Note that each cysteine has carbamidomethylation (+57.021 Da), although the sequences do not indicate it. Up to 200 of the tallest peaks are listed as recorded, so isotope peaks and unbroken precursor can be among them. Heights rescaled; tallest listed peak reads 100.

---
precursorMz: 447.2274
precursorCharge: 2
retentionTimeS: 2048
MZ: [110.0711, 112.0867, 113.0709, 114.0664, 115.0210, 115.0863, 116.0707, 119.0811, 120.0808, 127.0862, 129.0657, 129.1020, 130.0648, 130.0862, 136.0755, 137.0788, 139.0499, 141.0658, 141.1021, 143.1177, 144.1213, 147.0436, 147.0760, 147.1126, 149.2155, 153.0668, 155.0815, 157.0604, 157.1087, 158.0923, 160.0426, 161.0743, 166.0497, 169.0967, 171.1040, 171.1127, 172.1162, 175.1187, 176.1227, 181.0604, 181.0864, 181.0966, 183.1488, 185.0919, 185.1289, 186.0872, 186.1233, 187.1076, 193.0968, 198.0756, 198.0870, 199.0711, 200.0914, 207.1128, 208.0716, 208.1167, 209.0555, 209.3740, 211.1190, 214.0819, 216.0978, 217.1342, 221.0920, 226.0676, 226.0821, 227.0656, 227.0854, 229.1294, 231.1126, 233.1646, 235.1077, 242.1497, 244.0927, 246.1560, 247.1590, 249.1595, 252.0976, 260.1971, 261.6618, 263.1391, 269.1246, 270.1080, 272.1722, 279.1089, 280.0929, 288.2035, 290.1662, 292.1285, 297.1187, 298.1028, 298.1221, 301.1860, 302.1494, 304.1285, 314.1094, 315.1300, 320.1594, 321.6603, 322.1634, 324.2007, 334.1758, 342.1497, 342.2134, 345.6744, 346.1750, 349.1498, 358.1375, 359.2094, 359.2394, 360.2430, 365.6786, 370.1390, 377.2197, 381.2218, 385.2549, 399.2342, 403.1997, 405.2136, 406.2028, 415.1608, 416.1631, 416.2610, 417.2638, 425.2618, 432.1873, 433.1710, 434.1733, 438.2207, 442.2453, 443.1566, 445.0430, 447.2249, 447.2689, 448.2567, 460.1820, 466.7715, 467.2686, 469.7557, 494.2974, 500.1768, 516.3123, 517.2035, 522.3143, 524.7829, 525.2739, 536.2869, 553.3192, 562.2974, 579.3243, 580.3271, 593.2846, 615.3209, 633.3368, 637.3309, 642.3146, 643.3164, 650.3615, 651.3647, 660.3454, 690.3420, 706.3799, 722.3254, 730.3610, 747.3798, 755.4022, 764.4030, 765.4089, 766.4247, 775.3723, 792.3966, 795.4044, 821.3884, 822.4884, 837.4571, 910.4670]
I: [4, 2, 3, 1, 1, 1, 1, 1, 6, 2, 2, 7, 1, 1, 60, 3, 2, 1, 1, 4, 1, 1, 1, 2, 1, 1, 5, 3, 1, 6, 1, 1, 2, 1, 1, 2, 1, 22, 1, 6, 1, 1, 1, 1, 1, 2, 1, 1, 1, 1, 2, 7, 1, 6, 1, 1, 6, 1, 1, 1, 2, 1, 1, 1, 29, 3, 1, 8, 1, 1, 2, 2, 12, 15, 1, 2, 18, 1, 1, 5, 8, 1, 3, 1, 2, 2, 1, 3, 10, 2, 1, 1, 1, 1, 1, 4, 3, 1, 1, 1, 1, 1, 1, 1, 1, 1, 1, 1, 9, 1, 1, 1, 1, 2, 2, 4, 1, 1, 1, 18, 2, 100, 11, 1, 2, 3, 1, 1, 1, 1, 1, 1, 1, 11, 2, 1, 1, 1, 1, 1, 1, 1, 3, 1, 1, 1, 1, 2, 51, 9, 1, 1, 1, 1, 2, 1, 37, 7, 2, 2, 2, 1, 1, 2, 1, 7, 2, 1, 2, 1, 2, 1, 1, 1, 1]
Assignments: 175.1187 -> y1 | 246.1560 -> y2 | 359.2394 -> y3 | 416.2610 -> y4 | 579.3243 -> y5 | 290.1662 -> y5^2 | 650.3615 -> y6 | 764.4030 -> y7 | 244.0927 -> b2 | 315.1300 -> b3 | 157.1087 -> y1-H2O | 158.0923 -> y1-NH3 | 229.1294 -> y2-NH3 | 342.2134 -> y3-NH3 | 399.2342 -> y4-NH3 | 562.2974 -> y5-NH3 | 633.3368 -> y6-NH3 | 747.3798 -> y7-NH3 | 226.0821 -> b2-H2O | 227.0656 -> b2-NH3 | 297.1187 -> b3-H2O | 298.1028 -> b3-NH3 | 460.1820 -> b4-H2O | 517.2035 -> b5-H2O | 216.0978 -> a2 | 438.2207 -> p-H2O^2 | 447.2249 -> p^2 | 143.1177 -> internal GL-CO | 171.1127 -> internal GL | 185.1289 -> internal LA | 186.0872 -> internal NA | 193.0968 -> internal YG-CO | 207.1128 -> internal AY-CO | 221.0920 -> internal YG | 235.1077 -> internal AY | 242.1497 -> internal GLA | 292.1285 -> internal AYG | 334.1758 -> internal YGL | 349.1498 -> internal NAY | 405.2136 -> internal AYGL | 112.0867 -> imm R-NH3 | 136.0755 -> imm Y | 137.0788 -> imm Y 13C | 144.1213 -> internal GL-CO 13C | 172.1162 -> internal GL 13C | 176.1227 -> y1 13C | 208.1167 -> internal AY-CO 13C | 227.0854 -> b2-H2O 13C | 247.1590 -> y2 13C | 298.1221 -> b3-H2O 13C | 360.2430 -> y3 13C | 417.2638 -> y4 13C | 580.3271 -> y5 13C | 651.3647 -> y6 13C | 765.4089 -> y7 13C
Peptide matches:
1. ENAYGLAR - secure, 99%
Molecular formula: C38H60N12O13
Theoretical neutral mass: 892.4403 Da
Mass error: -0.0 ppm
Backbone bonds with an ion: 7 of 7
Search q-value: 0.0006
Neutral mass: 892.440 Da
Residues the ladder does not order: none

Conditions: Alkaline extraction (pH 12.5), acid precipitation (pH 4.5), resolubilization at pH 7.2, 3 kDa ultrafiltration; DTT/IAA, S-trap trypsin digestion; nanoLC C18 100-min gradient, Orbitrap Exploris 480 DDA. Conditions of this sample: organism: Brassica napus; material: rapeseed protein isolate; extract: alkaline extraction, acid precipitation, soluble at pH 7.2, ultrafiltration 3 kDa. The sample was digested using trypsin. Spectra from Orbitrap Exploris 480, fragmentation method HCD.